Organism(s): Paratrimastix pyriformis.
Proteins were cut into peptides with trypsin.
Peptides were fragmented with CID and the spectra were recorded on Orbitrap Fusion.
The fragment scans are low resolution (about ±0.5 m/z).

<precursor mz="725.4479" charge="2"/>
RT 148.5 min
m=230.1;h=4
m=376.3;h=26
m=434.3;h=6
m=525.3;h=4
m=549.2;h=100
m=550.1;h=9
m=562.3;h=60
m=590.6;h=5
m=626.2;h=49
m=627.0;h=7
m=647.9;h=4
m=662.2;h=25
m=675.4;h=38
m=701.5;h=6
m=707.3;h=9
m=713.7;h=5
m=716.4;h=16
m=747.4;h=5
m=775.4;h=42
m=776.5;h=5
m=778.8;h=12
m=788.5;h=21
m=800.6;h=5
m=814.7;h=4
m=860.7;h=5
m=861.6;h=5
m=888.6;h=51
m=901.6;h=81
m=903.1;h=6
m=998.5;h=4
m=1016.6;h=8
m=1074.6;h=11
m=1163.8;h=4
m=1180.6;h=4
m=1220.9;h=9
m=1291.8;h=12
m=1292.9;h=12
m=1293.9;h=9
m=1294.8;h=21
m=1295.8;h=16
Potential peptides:
1. [+229.1629]-GFDLLIWK[+229.1629] - confident, 99%
Monoisotopic mass: 1448.8797 Da; Share of listed intensity explained: 71%; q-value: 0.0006; Residues the ladder does not order: none
Peak labels:
y1	376.3
b2	434.3
b3	549.2
b3 iso1	550.1
y2	562.3
b4	662.2
y3	675.4
precursor-18^2+	716.4
a5	747.4
b5	775.4
b5 iso1	776.5
y4	788.5
b6	888.6
y5	901.6
y6-18	998.5
y6	1016.6
b7	1074.6
y7	1163.8